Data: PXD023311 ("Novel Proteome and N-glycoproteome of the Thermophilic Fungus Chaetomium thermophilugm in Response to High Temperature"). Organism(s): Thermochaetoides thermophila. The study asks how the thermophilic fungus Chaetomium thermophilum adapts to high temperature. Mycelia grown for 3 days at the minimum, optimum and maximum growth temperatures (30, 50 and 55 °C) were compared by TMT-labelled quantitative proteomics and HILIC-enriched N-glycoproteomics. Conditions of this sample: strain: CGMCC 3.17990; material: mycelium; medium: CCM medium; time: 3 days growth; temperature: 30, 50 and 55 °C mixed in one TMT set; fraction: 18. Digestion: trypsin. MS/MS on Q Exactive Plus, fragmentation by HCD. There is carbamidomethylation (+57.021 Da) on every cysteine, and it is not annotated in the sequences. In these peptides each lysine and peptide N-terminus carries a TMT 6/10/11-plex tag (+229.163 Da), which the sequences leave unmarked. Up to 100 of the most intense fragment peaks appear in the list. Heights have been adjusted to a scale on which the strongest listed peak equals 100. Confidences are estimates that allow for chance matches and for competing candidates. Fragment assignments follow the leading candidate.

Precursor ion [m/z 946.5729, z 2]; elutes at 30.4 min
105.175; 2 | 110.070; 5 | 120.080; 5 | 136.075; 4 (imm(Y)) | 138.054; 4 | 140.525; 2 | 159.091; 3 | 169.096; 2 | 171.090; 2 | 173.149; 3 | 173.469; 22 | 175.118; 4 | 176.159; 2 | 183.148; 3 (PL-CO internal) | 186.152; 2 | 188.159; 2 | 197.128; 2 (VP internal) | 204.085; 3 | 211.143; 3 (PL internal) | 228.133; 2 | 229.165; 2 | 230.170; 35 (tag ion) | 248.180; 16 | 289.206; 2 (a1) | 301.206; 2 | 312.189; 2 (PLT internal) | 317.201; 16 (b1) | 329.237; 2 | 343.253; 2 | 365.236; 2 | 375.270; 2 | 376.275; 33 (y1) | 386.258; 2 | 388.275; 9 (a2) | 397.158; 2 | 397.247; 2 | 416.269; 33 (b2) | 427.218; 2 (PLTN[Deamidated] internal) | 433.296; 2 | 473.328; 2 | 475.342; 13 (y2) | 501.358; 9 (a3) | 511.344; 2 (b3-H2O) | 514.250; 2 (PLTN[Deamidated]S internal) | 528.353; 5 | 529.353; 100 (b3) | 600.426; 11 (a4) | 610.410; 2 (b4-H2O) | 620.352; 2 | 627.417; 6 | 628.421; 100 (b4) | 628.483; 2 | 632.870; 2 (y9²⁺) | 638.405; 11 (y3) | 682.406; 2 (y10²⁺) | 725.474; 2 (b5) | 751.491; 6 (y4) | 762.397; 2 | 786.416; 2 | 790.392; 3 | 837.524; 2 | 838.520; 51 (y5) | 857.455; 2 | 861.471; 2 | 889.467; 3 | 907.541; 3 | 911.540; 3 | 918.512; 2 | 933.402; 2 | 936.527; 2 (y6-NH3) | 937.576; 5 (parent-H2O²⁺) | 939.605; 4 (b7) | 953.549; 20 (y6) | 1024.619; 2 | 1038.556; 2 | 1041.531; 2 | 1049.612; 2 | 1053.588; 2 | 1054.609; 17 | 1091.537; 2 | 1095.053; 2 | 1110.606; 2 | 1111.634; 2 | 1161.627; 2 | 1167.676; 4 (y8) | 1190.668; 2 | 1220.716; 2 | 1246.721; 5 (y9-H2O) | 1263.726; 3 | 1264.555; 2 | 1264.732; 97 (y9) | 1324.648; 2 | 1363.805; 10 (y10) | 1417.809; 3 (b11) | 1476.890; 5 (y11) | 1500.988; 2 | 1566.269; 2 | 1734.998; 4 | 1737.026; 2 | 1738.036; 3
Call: SVLVPLTN[Deamidated]SLYVK
Confidence: 99%
Molecular formula: C83[13C]8H152N16[15N]2O24
Calculated monoisotopic mass: 1891.1436 Da
Precursor mass error: -6.5 ppm
Matched intensity: 76%
Organism: Chaetomium thermophilum
Measured neutral mass: 1891.131 Da
Order not shown by the fragments: L6-T7